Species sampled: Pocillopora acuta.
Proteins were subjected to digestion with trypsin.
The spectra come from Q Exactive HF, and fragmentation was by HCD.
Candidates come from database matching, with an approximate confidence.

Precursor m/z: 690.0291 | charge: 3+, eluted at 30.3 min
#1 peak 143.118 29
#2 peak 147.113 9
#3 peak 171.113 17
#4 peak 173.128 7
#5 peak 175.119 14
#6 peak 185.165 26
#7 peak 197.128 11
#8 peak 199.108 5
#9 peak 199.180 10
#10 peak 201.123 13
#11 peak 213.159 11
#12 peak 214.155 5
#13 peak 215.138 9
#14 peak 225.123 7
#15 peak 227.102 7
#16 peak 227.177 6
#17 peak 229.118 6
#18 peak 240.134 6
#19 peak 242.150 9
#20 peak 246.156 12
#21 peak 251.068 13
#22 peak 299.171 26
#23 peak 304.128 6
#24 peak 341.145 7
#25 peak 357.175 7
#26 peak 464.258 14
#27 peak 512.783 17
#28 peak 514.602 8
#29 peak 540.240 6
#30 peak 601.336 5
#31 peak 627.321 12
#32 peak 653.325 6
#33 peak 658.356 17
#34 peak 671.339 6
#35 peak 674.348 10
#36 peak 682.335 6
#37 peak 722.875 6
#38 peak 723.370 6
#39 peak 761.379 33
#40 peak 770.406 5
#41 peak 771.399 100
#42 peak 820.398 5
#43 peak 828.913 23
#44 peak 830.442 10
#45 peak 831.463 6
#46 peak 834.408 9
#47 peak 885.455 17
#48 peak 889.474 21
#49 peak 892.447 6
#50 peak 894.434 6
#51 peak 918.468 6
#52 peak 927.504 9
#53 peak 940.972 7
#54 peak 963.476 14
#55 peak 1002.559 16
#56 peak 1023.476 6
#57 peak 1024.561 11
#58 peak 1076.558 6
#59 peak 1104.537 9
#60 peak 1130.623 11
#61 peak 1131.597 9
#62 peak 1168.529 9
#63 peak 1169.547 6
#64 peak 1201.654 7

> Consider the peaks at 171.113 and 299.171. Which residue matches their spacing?
The residue matching the gap of 128.058 is glutamine (Q), residue mass 128.059.

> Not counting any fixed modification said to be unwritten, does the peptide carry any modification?
No, there is none to report.

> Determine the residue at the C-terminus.
Arginine, symbol R.

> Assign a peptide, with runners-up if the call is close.
GLQLDPENAQLKSGLEEAR (0.99)

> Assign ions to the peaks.
143.118 -> a2 | 171.113 -> b2 | 175.119 -> y1 | 199.108 -> PE-CO internal | 201.123 -> LD-CO internal | 214.155 -> LQ-CO internal | 227.102 -> PE internal | 229.118 -> LD internal | 242.150 -> LQ internal | 246.156 -> y2 | 299.171 -> b3 | 341.145 -> PEN internal | 357.175 -> QLD internal | 540.240 -> PENAQ internal | 601.336 -> y11 2+ | 653.325 -> PENAQL internal | 658.356 -> y12 2+ | 674.348 -> y6 | 722.875 -> y13 2+ | 761.379 -> y7 | 771.399 -> y14 2+ | 820.398 -> y15-NH3 2+ | 828.913 -> y15 2+ | 885.455 -> y16 2+ | 889.474 -> y8 | 940.972 -> y17-NH3 2+ | 1002.559 -> y9 | 1130.623 -> y10 | 1201.654 -> y11

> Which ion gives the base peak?
m/z 771.399: y14 2+, the last 14 residues (PENAQLKSGLEEAR), charge 2+.

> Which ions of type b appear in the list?
b2 and b3.

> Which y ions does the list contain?
y1, y2, y6, y7, y8, y9, y10, y11, y12, y13, y14, y15 and y16.